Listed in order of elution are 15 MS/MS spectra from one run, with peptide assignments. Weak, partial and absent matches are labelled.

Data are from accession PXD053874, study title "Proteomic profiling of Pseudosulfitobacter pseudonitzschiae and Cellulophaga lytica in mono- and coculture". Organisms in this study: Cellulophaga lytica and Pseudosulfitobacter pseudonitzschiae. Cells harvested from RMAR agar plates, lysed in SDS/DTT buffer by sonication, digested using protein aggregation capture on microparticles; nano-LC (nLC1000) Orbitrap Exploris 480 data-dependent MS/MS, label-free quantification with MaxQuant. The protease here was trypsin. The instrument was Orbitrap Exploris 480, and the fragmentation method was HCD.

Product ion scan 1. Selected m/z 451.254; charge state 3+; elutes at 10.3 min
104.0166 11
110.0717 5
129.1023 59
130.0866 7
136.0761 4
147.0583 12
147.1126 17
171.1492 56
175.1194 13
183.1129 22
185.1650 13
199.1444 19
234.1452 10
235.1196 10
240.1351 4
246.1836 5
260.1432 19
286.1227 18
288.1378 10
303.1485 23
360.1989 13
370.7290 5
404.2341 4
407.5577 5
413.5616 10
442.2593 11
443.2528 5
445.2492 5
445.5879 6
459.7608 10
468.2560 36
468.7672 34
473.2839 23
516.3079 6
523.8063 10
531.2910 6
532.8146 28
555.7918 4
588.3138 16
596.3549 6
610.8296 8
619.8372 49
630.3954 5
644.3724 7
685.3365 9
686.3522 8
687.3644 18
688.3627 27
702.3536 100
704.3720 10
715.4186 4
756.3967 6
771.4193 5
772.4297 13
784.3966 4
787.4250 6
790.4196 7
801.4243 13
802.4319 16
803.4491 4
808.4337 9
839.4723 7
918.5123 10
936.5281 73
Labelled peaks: [(147.1126, "y1 +K"), (234.1452, "y2 +S"), (468.2560, "y4 +PH"), (596.3549, "y5 +K"), (839.4723, "y8 +GSV"), (936.5281, "y9 +P"), (468.7672, "y9^2"), (532.8146, "y10^2 +K"), (619.8372, "y11^2 +C[+71.0371]"), (413.5616, "y11^3"), (288.1378, "b2 +IC[+71.0371]"), (129.1023, "y1-18"), (130.0866, "y1-17"), (918.5123, "y9-18"), (459.7608, "y9-18^2"), (523.8063, "y10-18^2"), (610.8296, "y11-18^2"), (260.1432, "a2"), (445.2492, "prec-18^3"), (110.0717, "imm H"), (445.5879, "prec-18^3 isotope")]
Candidates, best first:
  IC[+71.0371]KPGSVKPHSK (confidence 90%)

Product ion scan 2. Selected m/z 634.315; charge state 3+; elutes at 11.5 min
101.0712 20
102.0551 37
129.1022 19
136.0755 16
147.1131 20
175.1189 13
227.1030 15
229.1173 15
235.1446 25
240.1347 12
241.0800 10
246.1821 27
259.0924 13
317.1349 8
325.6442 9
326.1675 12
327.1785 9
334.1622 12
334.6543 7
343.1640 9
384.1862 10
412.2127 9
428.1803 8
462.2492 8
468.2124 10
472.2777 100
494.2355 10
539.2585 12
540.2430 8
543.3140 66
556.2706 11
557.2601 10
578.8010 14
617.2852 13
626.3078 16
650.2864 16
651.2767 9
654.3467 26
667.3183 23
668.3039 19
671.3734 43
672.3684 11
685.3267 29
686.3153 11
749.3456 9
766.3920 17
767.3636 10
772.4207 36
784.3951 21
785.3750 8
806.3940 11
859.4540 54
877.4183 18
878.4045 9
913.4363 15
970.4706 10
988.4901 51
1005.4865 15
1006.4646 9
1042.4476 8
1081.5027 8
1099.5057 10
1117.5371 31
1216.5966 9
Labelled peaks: [(147.1131, "y1 +K"), (246.1821, "y2 +V"), (472.2777, "y4 +PE"), (543.3140, "y5 +A"), (671.3734, "y6 +Q"), (772.4207, "y7 +T"), (859.4540, "y8 +S"), (988.4901, "y9 +E"), (1117.5371, "y10 +E"), (1216.5966, "y11 +V"), (685.3267, "b6"), (343.1640, "b6^2"), (784.3951, "b7 +V"), (913.4363, "b8 +E"), (129.1022, "y1-18"), (654.3467, "y6-17"), (240.1347, "b2-18"), (539.2585, "b5-18"), (540.2430, "b5-17"), (667.3183, "b6-18"), (668.3039, "b6-17"), (334.1622, "b6-18^2"), (334.6543, "b6-17^2"), (766.3920, "b7-18"), (767.3636, "b7-17"), (384.1862, "b7-17^2"), (102.0551, "a1"), (227.1030, "internal PE"), (229.1173, "internal VE"), (241.0800, "internal EE-18"), (259.0924, "internal EE"), (101.0712, "imm Q")]
Candidates, best first:
  EKNNAQVEESTQAPEVK (confidence 99%)

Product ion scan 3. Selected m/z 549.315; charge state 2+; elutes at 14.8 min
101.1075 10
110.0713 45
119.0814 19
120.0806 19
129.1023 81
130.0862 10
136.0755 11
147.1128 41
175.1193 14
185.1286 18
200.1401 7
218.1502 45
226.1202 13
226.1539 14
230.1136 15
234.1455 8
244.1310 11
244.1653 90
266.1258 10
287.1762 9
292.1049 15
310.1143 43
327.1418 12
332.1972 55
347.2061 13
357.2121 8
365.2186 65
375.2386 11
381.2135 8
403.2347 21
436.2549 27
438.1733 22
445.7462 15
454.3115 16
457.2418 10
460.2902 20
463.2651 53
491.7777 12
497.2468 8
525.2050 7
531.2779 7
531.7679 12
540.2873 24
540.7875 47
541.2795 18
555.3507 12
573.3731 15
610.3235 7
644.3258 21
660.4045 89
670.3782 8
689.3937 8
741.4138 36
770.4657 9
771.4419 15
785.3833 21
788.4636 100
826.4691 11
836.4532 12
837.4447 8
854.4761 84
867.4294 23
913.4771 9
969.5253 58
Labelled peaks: [(147.1128, "y1 +K"), (244.1653, "y2 +P"), (555.3507, "y5 +TPL"), (741.4138, "y7 +GE"), (969.5253, "y9 +DL"), (244.1310, "b2 +KD"), (357.2121, "b3 +L"), (644.3258, "b6 +GET"), (129.1023, "y1-18"), (130.0862, "y1-17"), (226.1539, "y2-18"), (226.1202, "b2-18"), (836.4532, "b8-18"), (101.1075, "a1")]
Candidates, best first:
  KDLGETPLPK (confidence 99%)

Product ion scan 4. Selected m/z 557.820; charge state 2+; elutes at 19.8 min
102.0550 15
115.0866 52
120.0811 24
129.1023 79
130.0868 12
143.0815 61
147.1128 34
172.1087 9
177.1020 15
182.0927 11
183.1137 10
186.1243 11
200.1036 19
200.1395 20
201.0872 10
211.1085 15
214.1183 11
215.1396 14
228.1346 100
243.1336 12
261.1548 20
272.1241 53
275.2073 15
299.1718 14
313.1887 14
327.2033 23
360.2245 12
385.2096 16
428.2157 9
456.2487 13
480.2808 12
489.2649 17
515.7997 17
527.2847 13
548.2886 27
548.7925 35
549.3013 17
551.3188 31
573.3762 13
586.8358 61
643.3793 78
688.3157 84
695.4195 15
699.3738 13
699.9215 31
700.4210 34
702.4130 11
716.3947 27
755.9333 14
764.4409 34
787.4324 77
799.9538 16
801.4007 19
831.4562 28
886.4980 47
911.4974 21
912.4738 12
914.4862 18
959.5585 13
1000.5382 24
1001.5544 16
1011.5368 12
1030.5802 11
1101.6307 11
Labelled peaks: [(147.1128, "y1 +K"), (261.1548, "y2 +N"), (360.2245, "y3 +V"), (489.2649, "y4 +E"), (716.3947, "y6 +QV"), (787.4324, "y7 +A"), (886.4980, "y8 +V"), (1000.5382, "y9 +N"), (228.1346, "b2 +IN"), (327.2033, "b3 +V"), (129.1023, "y1-18"), (130.0868, "y1-17"), (699.3738, "y6-17"), (385.2096, "y7-18^2"), (211.1085, "b2-17"), (200.1395, "a2"), (299.1718, "internal VAQ"), (428.2157, "internal AQVE"), (456.2487, "internal QVEV"), (102.0550, "imm E")]
Candidates, best first:
  INVAQVEVNK at M+1 (confidence 99%)

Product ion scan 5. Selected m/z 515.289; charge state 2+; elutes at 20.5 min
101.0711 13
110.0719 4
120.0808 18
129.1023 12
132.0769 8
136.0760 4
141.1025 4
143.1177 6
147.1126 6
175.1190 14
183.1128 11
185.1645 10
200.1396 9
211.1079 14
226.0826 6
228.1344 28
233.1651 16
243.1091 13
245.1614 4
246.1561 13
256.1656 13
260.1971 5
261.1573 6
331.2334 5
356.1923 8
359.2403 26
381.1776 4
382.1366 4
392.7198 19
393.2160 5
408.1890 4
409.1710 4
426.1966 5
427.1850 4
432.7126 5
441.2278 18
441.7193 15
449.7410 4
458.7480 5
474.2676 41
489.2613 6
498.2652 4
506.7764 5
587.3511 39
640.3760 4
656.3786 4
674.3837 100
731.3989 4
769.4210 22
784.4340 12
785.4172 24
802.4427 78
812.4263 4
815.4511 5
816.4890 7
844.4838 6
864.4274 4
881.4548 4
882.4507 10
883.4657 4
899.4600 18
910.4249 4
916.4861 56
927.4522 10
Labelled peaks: [(175.1190, "y1 +R"), (246.1561, "y2 +A"), (359.2403, "y3 +L"), (474.2676, "y4 +D"), (587.3511, "y5 +L"), (674.3837, "y6 +S"), (802.4427, "y7 +Q"), (916.4861, "y8 +N"), (458.7480, "y8^2"), (228.1344, "b2 +IN"), (356.1923, "b3 +Q"), (656.3786, "y6-18"), (785.4172, "y7-17"), (392.7198, "y7-18^2"), (393.2160, "y7-17^2"), (899.4600, "y8-17"), (449.7410, "y8-18^2"), (211.1079, "b2-17"), (426.1966, "b4-17"), (200.1396, "a2"), (506.7764, "prec-17^2"), (243.1091, "internal NQ"), (101.0711, "imm Q")]
Candidates, best first:
  INQSLDLAR (confidence 99%)

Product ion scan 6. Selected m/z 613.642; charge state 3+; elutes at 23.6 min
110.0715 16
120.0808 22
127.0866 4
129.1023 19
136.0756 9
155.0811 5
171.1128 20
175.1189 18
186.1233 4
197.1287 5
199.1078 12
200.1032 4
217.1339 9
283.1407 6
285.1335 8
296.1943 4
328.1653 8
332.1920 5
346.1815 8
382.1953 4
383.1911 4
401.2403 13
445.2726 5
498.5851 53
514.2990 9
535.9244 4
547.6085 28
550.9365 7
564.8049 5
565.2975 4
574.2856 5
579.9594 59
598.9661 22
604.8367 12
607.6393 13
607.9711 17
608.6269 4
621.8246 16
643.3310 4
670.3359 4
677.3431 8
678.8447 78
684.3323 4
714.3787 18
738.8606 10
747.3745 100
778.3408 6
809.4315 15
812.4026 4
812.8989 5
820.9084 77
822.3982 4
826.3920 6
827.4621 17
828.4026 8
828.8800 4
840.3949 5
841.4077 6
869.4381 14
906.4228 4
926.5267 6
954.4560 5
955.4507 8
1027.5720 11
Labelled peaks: [(175.1189, "y1 +R"), (809.4315, "y6"), (564.8049, "y8^2 +YR"), (621.8246, "y9^2 +N"), (678.8447, "y10^2 +N"), (747.3745, "y11^2 +H"), (498.5851, "y11^3"), (820.9084, "y12^2 +F"), (547.6085, "y12^3"), (869.4381, "y13^2 +P"), (579.9594, "y13^3"), (199.1078, "b2 +TP"), (670.3359, "y10-17^2"), (738.8606, "y11-17^2"), (812.4026, "y12-17^2"), (328.1653, "b3-18"), (171.1128, "a2"), (607.6393, "prec-18^3"), (607.9711, "prec-17^3"), (285.1335, "internal FH"), (110.0715, "imm H"), (120.0808, "imm F"), (136.0756, "imm Y"), (812.8989, "y12-17^2 isotope")]
Candidates, best first:
  TPFHNNYRPQFYVR (confidence 99%)

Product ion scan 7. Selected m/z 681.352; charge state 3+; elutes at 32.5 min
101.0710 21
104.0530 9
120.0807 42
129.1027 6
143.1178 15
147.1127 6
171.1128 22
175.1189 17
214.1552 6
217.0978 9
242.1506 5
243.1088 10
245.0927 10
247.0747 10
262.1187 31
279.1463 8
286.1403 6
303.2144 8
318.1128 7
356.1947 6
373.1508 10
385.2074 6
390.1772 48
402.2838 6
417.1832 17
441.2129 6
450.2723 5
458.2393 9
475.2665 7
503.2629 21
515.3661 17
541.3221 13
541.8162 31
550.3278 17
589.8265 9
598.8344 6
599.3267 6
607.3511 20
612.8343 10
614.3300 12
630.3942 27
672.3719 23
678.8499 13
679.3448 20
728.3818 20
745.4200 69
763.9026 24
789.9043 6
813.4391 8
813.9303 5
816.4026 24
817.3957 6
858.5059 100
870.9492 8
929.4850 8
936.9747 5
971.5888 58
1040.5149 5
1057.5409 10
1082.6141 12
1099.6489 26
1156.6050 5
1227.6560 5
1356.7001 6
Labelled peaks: [(147.1127, "y1 +K"), (450.2723, "y4 +GFV"), (679.3448, "y7 +GGN[Deamidated]"), (816.4026, "y8 +H"), (929.4850, "y9 +I"), (1057.5409, "y10 +Q"), (1156.6050, "y11 +V"), (1227.6560, "y12 +A"), (614.3300, "y12^2"), (1356.7001, "y13 +E"), (678.8499, "y13^2"), (728.3818, "y14^2 +V"), (763.9026, "y15^2 +A"), (813.4391, "y16^2 +V"), (870.9492, "y17^2 +D"), (171.1128, "b2 +VA"), (417.1832, "b4 +MD"), (129.1027, "y1-18"), (1040.5149, "y10-17"), (143.1178, "a2"), (286.1403, "internal DVA"), (318.1128, "internal AMD"), (385.2074, "internal DVAV"), (101.0710, "imm Q"), (104.0530, "imm M"), (120.0807, "imm F")]
Candidates, best first:
  VAMDVAVEAVQIHGGN[Deamidated]GFVK (confidence 95%)

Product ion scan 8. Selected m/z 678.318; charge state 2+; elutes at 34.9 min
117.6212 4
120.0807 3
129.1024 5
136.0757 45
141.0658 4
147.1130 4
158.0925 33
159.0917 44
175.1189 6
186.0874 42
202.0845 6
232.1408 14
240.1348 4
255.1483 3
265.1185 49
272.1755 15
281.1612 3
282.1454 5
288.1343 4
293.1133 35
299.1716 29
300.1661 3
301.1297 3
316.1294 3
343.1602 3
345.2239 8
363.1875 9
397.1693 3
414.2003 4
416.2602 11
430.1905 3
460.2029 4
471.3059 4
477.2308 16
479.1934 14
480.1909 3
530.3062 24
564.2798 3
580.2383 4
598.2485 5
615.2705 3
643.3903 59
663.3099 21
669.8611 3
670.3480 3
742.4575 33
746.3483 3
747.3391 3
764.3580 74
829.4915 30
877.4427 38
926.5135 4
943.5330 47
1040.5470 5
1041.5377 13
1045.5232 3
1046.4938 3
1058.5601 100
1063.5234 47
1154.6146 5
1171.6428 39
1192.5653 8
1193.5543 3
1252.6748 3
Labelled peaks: [(147.1130, "y1 +K"), (363.1875, "y3 +SE"), (477.2308, "y4 +N"), (663.3099, "y5 +W"), (764.3580, "y6 +T"), (877.4427, "y7 +I"), (1063.5234, "y8 +W"), (1192.5653, "y9 +E"), (293.1133, "b2 +YE"), (479.1934, "b3 +W"), (129.1024, "y1-18"), (460.2029, "y4-17"), (746.3483, "y6-18"), (747.3391, "y6-17"), (1046.4938, "y8-17"), (265.1185, "a2"), (202.0845, "internal NS"), (288.1343, "internal TW"), (301.1297, "internal WN"), (316.1294, "internal EW"), (136.0757, "imm Y"), (159.0917, "imm W")]
Candidates, best first:
  YEWITWNSEK (confidence 99%)

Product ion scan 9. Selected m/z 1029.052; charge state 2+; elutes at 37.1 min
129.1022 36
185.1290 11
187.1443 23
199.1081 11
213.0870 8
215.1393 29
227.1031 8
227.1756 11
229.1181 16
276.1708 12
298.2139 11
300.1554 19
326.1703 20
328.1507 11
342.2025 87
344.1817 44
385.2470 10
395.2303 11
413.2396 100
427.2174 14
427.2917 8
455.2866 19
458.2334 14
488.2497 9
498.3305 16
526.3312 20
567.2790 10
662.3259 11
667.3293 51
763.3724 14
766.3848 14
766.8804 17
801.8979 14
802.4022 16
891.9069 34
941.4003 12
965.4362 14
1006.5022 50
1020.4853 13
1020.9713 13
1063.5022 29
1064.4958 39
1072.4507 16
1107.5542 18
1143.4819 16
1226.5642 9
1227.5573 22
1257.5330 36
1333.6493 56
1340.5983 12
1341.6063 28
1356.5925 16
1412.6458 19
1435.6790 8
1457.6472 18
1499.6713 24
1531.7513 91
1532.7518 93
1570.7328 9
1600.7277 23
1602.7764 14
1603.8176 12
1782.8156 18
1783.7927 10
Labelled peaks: [(1006.5022, "y9"), (1107.5542, "y10 +T"), (1333.6493, "y12 +PE"), (667.3293, "y12^2"), (1531.7513, "y14 +PT"), (766.3848, "y14^2"), (1602.7764, "y15 +A"), (801.8979, "y15^2"), (229.1181, "b2 +ID"), (342.2025, "b3 +I"), (455.2866, "b4 +L"), (129.1022, "y1-18"), (427.2917, "a4"), (298.2139, "internal ILA"), (328.1507, "internal TPE"), (413.2396, "internal DILA"), (766.8804, "y14^2 isotope"), (802.4022, "y15^2 isotope"), (1532.7518, "y14 isotope")]
Candidates, best first:
  IDILAPTPETPSMTMALQK (confidence 85%)
  anything else (confidence 15%)

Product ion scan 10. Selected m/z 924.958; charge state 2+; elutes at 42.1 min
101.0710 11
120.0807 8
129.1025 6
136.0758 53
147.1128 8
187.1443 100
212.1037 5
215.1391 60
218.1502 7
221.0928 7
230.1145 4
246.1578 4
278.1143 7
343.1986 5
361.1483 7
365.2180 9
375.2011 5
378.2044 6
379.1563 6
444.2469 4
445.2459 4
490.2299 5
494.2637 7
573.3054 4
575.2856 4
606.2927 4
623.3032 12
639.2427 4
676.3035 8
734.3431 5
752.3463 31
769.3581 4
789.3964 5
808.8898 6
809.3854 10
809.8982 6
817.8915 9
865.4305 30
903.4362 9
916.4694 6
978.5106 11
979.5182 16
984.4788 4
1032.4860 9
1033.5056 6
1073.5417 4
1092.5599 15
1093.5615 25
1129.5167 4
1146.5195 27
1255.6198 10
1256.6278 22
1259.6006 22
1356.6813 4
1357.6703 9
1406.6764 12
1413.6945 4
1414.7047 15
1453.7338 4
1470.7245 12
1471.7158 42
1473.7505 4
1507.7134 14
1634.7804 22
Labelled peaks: [(147.1128, "y1 +K"), (218.1502, "y2 +A"), (365.2180, "y3 +F"), (494.2637, "y4 +E"), (623.3032, "y5 +E"), (752.3463, "y6 +E"), (865.4305, "y7 +I"), (978.5106, "y8 +L"), (1092.5599, "y9 +N"), (1255.6198, "y10 +Y"), (1356.6813, "y11 +T"), (1413.6945, "y12 +G"), (1470.7245, "y13 +G"), (215.1391, "b2 +TL"), (378.2044, "b3 +Y"), (129.1025, "y1-18"), (734.3431, "y6-18"), (575.2856, "b6-18"), (187.1443, "a2"), (221.0928, "internal YG"), (278.1143, "internal YN"), (120.0807, "imm F"), (136.0758, "imm Y"), (979.5182, "y8 isotope"), (1093.5615, "y9 isotope"), (1256.6278, "y10 isotope"), (1414.7047, "y12 isotope"), (1471.7158, "y13 isotope")]
Candidates, best first:
  TLYGGTYNLIEEEFAK at M+1 (confidence 99%)

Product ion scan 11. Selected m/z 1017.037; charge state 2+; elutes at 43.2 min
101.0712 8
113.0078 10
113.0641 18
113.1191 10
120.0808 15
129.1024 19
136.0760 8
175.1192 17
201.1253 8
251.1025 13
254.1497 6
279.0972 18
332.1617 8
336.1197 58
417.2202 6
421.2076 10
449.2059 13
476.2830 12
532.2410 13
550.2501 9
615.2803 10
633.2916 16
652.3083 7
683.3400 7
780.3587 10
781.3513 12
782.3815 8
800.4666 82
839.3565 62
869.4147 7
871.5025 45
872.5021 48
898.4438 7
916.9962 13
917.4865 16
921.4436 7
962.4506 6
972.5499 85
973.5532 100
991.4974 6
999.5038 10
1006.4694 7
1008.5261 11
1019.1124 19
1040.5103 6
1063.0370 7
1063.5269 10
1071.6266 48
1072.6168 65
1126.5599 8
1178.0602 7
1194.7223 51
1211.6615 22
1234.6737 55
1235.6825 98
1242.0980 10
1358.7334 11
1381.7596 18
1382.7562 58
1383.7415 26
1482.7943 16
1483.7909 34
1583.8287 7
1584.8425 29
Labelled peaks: [(175.1192, "y1 +R"), (476.2830, "y4 +TSI"), (800.4666, "y7 +PNI"), (871.5025, "y8 +A"), (972.5499, "y9 +T"), (1071.6266, "y10 +V"), (1234.6737, "y11 +Y"), (1381.7596, "y12 +F"), (1482.7943, "y13 +T"), (1583.8287, "y14 +T"), (279.0972, "b2 +DY"), (336.1197, "b3 +G"), (449.2059, "b4 +L"), (550.2501, "b5 +T"), (532.2410, "b5-18"), (633.2916, "b6-18"), (780.3587, "b7-18"), (251.1025, "a2"), (421.2076, "a4"), (120.0808, "imm F"), (136.0760, "imm Y"), (872.5021, "y8 isotope"), (973.5532, "y9 isotope"), (1235.6825, "y11 isotope"), (1382.7562, "y12 isotope"), (1483.7909, "y13 isotope"), (1584.8425, "y14 isotope")]
Candidates, best first:
  DYGLTTFYVTAPNITSIR at M+1 (confidence 90%)

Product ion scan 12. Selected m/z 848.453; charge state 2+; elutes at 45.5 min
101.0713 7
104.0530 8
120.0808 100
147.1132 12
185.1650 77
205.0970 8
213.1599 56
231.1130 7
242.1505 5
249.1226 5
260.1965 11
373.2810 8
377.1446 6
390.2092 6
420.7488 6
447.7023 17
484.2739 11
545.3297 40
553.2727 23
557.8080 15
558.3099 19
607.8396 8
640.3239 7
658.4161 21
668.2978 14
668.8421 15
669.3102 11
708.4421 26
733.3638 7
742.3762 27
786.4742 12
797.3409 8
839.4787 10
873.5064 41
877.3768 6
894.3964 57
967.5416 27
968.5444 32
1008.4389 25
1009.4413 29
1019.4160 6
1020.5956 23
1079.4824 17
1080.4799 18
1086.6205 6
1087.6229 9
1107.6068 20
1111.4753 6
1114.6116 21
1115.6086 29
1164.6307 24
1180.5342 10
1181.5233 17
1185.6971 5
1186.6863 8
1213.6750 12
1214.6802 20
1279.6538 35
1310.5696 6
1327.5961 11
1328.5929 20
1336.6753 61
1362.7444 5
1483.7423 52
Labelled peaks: [(147.1132, "y1 +K"), (260.1965, "y2 +L"), (373.2810, "y3 +I"), (545.3297, "y5 +GD"), (658.4161, "y6 +I"), (786.4742, "y7 +Q"), (873.5064, "y8 +S"), (1107.6068, "y10 +SF"), (1164.6307, "y11 +G"), (1279.6538, "y12 +N[Deamidated]"), (1336.6753, "y13 +G"), (668.8421, "y13^2"), (1483.7423, "y14 +F"), (742.3762, "y14^2"), (213.1599, "b2 +VI"), (733.3638, "y14-18^2"), (185.1650, "a2"), (205.0970, "internal FG"), (242.1505, "internal QI"), (377.1446, "internal FGN[Deamidated]G"), (101.0713, "imm Q"), (120.0808, "imm F")]
Candidates, best first:
  VIFGN[Deamidated]GSFSQIGDILK (confidence 99%)

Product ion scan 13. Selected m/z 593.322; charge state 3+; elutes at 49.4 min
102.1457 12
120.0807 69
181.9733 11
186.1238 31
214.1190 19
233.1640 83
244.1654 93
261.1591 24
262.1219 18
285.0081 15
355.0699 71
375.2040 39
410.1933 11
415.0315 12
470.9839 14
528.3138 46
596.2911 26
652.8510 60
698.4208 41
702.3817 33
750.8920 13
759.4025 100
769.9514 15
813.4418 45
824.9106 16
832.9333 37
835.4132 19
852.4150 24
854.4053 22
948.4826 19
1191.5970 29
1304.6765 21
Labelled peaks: no ion series assigned
Candidates, best first: unknown

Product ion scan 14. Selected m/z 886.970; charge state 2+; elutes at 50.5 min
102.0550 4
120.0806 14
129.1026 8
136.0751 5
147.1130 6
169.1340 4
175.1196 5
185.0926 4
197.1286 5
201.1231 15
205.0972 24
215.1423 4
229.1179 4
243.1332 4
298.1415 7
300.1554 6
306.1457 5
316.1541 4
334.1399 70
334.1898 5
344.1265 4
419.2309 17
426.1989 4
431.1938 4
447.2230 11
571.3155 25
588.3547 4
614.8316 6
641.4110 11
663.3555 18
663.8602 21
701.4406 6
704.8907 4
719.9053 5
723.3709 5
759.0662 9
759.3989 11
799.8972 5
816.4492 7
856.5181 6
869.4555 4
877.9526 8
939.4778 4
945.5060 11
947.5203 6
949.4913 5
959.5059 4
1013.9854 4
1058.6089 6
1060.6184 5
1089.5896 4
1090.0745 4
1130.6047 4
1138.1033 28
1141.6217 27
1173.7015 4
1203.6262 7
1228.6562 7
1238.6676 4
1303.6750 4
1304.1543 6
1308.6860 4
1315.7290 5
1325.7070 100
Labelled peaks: [(175.1196, "y1 +R"), (588.3547, "y5"), (701.4406, "y6 +L"), (816.4492, "y7 +D"), (945.5060, "y8 +E"), (1141.6217, "y10 +PV"), (571.3155, "y10^2"), (1228.6562, "y11 +S"), (614.8316, "y11^2"), (1325.7070, "y12 +P"), (663.3555, "y12^2"), (719.9053, "y13^2 +I"), (205.0972, "b2 +FG"), (334.1399, "b3 +E"), (447.2230, "b4 +I"), (1308.6860, "y12-17"), (306.1457, "a3"), (419.2309, "a4"), (877.9526, "prec-17^2"), (169.1340, "internal PV-28"), (185.0926, "internal PS"), (197.1286, "internal PV"), (201.1231, "internal VE-28"), (229.1179, "internal VE"), (243.1332, "internal EI"), (300.1554, "internal GEI"), (102.0550, "imm E"), (120.0806, "imm F"), (663.8602, "y12^2 isotope")]
Candidates, best first:
  FGEIPSPVEDLLNSVR at M+1 (confidence 99%)

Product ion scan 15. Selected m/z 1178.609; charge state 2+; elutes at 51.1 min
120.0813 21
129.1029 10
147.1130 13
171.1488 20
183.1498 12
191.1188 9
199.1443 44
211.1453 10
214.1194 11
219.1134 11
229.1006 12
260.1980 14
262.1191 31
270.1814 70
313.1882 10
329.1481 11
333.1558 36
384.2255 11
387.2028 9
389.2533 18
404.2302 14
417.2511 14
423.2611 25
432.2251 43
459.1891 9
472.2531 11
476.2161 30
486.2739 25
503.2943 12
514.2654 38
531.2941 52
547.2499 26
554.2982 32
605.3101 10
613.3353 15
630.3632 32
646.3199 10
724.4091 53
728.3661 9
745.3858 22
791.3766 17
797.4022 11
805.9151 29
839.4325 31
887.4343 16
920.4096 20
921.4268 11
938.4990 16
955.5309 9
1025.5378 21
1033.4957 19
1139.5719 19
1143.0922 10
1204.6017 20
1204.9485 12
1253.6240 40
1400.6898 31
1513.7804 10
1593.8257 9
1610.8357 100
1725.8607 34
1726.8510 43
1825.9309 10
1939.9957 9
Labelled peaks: [(147.1130, "y1 +K"), (260.1980, "y2 +I"), (423.2611, "y3 +Y"), (554.2982, "y4 +M"), (724.4091, "y6 +GL"), (839.4325, "y7 +D"), (938.4990, "y8 +V"), (1025.5378, "y9 +S"), (1139.5719, "y10 +N"), (1253.6240, "y11 +N"), (1400.6898, "y12 +F"), (1513.7804, "y13 +L"), (1610.8357, "y14 +P"), (805.9151, "y14^2"), (1725.8607, "y15 +D"), (199.1443, "b2 +VV"), (270.1814, "b3 +A"), (417.2511, "b4 +F"), (531.2941, "b5 +N"), (630.3632, "b6 +V"), (745.3858, "b7 +D"), (955.5309, "b9 +PL"), (129.1029, "y1-18"), (797.4022, "y14-17^2"), (514.2654, "b5-17"), (613.3353, "b6-17"), (728.3661, "b7-17"), (171.1488, "a2"), (389.2533, "a4"), (183.1498, "internal PL-28"), (191.1188, "internal AF-28"), (211.1453, "internal PL"), (214.1194, "internal NV"), (219.1134, "internal AF"), (262.1191, "internal FN"), (329.1481, "internal NVD"), (333.1558, "internal AFN"), (432.2251, "internal VAFN"), (472.2531, "internal PLFN"), (476.2161, "internal FNVD"), (120.0813, "imm F"), (1726.8510, "y15 isotope")]
Candidates, best first:
  VVAFNVDPLFNNSVDGLMYIK at M+1 (confidence 99%)